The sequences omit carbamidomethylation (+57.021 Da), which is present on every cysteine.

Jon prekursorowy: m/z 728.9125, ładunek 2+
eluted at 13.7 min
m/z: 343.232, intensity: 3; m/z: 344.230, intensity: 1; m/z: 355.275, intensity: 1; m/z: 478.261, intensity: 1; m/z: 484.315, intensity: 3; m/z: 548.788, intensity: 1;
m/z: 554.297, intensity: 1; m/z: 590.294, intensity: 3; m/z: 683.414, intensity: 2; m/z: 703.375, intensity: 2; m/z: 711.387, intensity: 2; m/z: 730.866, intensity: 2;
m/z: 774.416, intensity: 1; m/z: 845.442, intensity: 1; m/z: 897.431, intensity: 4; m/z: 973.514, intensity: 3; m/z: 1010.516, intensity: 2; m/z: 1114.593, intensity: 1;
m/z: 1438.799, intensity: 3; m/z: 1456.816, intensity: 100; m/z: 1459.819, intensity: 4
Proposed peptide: KLLEQAALSCPVK, 99%
PTMs: only the fixed ones | Molecular formula: C64H113N17O19S | Share of listed intensity explained: 86% | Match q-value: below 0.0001 | Organism: Akkermansia muciniphila | Measured neutral mass: 1455.810 Da | Stretches of unproven order: K1-L3, S9-C10, P11-K13
Fragment annotation: y3+ at 343.232 | y5+ at 590.294 | y6+ at 703.375 | y7+ at 774.416 | y8+ at 845.442 | y9+ at 973.514 | b3+ at 355.275 | b4+ at 484.315 | b6+ at 683.414 | b10+ at 1114.593 | y9-H2O++ at 478.261 | b10-H2O++ at 548.788 | parent+ at 1456.816

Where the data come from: The analysed material came from Akkermansia muciniphila ATCC BAA-835. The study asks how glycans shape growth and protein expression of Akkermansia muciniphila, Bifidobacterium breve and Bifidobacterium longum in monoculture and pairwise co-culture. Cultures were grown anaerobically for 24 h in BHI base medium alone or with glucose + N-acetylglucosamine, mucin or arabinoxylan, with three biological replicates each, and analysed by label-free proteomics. The sample: strain: ATCC BAA-835; treatment: monoculture; medium: BHI base medium; material: cell pellet; time: 24 h. Proteolysis was carried out with trypsin. The instrument was timsTOF Pro.